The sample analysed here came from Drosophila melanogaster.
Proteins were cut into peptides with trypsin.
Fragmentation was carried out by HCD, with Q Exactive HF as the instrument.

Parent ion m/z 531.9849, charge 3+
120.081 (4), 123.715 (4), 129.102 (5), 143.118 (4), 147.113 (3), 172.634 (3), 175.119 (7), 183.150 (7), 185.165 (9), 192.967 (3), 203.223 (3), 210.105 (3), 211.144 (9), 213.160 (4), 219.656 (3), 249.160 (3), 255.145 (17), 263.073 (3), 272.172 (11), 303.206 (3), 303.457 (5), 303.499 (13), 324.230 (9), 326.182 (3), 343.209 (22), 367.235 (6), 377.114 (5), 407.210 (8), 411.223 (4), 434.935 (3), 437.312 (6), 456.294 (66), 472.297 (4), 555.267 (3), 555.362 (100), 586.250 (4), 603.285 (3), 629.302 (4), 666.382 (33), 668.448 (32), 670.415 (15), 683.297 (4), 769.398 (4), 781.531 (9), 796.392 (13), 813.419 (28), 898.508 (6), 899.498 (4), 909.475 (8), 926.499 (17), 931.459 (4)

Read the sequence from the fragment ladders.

Precursor m/z 531.9849, charge 3+, neutral mass 1592.933 Da.

y series (read from the C-terminus; start 19.018, water plus a proton):
y1 175.119: +156.101 = R
y2 272.172: +97.053 = P
y3 343.209: +71.037 = A
y4 456.294: +113.085 = L/I
y5 555.362: +99.068 = V
y6 668.448: +113.086 = L/I
y7 781.531: +113.083 = L/I
Remainder from the last y ion to MH+: 812.41 = a stretch that the mass alone does not identify

The b ladder begins at 1.007 (a proton) and is read from the N-terminus:
b2 211.144: +210.137 = a gap that could be L/I + P
b3 324.230: +113.086 = L/I
b4 437.312: +113.082 = L/I
b6 666.382: +229.070 = a gap that could be D + N
b7 813.419: +147.037 = M(+15.99)
b8 926.499: +113.080 = L/I

Sequence with mass gaps: <gap 210.137>LL<gap 229.070>M(ox)LLVLAPR. L stands for leucine or isoleucine, which have the same mass.

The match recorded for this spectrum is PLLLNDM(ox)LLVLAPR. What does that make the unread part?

- PL: calculated 210.137, observed 210.137
- ND: calculated 229.070, observed 229.070
The whole peptide comes to 1592.932 Da, against 1592.933 measured.

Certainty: near certain, 99%
Matched peaks: 175.119 [y1]; 183.150 [a2]; 185.165 [int(LV-CO)]; 211.144 [b2]; 213.160 [int(LV)]; 255.145 [y2-NH3]; 272.172 [y2]; 324.230 [b3]; 326.182 [y3-NH3]; 343.209 [y3]; 377.114 [int(NDM(ox))]; 437.312 [b4]; 456.294 [y4]; 555.362 [y5]; 666.382 [b6]; 668.448 [y6]; 781.531 [y7]; 796.392 [b7-NH3]; 813.419 [b7]; 898.508 [a8]; 909.475 [b8-NH3]; 926.499 [b8]